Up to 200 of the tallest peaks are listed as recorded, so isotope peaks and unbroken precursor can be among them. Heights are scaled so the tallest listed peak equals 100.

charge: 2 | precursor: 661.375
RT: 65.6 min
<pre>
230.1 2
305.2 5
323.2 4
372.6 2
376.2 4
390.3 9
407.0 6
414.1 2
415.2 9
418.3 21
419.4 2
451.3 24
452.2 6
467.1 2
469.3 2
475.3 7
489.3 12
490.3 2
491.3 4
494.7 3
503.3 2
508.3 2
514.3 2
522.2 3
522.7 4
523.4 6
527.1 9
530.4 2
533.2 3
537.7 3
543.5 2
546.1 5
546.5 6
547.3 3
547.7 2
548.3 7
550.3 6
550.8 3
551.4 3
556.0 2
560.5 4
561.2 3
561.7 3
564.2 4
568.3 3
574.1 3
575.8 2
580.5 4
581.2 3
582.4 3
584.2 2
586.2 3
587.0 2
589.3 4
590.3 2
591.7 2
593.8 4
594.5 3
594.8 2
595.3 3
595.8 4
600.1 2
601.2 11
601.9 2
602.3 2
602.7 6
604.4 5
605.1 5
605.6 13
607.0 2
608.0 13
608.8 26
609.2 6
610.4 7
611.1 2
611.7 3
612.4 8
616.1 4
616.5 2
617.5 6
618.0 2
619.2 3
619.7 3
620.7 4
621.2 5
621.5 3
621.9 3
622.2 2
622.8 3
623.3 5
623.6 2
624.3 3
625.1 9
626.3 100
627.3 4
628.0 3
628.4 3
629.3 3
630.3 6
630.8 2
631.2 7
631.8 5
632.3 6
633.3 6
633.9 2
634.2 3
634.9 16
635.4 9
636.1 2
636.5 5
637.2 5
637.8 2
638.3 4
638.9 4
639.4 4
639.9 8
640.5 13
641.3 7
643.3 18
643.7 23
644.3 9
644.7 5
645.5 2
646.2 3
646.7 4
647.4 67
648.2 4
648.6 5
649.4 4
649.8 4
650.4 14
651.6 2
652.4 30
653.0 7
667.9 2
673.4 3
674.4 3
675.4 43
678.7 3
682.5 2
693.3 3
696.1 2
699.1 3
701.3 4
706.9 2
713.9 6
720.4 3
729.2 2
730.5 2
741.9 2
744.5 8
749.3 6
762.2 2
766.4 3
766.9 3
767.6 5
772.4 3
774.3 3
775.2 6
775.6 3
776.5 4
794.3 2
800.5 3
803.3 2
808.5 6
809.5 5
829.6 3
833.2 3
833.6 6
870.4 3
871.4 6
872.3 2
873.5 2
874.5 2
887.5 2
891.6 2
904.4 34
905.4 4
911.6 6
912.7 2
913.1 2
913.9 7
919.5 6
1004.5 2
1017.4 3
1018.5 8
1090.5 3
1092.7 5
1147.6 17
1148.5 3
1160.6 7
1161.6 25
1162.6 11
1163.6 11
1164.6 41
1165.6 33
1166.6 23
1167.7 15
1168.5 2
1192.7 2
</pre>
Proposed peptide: [TMTpro]-IAGEPFVER
How sure: 0.99
Matched intensity: 21% | Cleavages seen: 7 of 8 | Precursor neutral mass: 1320.735 Da | Order taken from the database: G3-E4
Identified fragments: 390.3 a1, 418.3 b1, 419.4 b1+i, 489.3 b2, 490.3 b2+i, 550.3 y4, 647.4 y5, 648.2 y5+i, 652.4 prec-H2O^2, 675.4 b4, 744.5 a5, 772.4 b5, 904.4 y8, 905.4 y8+i, 919.5 b6, 1018.5 b7, 1147.6 b8, 1148.5 b8+i

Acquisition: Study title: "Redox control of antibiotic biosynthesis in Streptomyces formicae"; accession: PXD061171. The sample is from Streptomyces formicae. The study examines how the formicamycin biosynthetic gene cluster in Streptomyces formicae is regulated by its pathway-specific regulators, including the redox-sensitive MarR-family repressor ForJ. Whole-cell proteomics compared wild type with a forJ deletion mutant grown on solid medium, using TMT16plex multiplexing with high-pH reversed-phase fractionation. Experimental condition: material: whole-cell biomass; medium: SFM agar; time: 5 days growth. Proteins were subjected to digestion with trypsin. Acquired on Orbitrap Eclipse with CID. The fragment scans are low resolution (about ±0.5 m/z).